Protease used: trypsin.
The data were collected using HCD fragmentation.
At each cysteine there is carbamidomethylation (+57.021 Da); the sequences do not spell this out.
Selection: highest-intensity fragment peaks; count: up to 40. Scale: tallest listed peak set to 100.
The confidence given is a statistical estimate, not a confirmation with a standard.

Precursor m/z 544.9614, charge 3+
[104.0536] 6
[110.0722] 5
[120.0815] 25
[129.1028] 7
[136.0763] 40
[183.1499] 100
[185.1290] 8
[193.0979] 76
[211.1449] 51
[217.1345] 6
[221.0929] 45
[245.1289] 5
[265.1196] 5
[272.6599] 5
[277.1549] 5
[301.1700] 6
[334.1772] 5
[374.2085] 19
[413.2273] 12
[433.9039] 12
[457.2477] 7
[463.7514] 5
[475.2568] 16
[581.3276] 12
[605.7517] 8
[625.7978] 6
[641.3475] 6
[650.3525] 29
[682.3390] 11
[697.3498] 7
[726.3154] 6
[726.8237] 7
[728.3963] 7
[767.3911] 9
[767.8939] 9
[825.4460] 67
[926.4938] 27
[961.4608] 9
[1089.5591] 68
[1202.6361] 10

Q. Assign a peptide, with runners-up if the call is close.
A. GYIPIYTPFFMRK (high, 99%)

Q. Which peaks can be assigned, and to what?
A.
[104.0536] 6 [Imm-M]
[110.0722] 5 [unknown]
[120.0815] 25 [Imm-F]
[129.1028] 7 [y1-H2O]
[136.0763] 40 [Imm-Y]
[183.1499] 100 [IP-CO internal]
[185.1290] 8 [unknown]
[193.0979] 76 [a2]
[211.1449] 51 [IP internal]
[217.1345] 6 [PF-CO internal]
[221.0929] 45 [b2]
[245.1289] 5 [PF internal]
[265.1196] 5 [YT internal]
[272.6599] 5 [unknown]
[277.1549] 5 [YI internal]
[301.1700] 6 [unknown]
[334.1772] 5 [b3]
[374.2085] 19 [YIP internal]
[413.2273] 12 [y6 2+]
[433.9039] 12 [y10 3+]
[457.2477] 7 [unknown]
[463.7514] 5 [y7 2+]
[475.2568] 16 [PIYT internal]
[581.3276] 12 [y4]
[605.7517] 8 [unknown]
[625.7978] 6 [unknown]
[641.3475] 6 [y10-H2O 2+]
[650.3525] 29 [y10 2+]
[682.3390] 11 [unknown]
[697.3498] 7 [unknown]
[726.3154] 6 [unknown]
[726.8237] 7 [unknown]
[728.3963] 7 [y5]
[767.3911] 9 [unknown]
[767.8939] 9 [unknown]
[825.4460] 67 [y6]
[926.4938] 27 [y7]
[961.4608] 9 [unknown]
[1089.5591] 68 [y8]
[1202.6361] 10 [y9]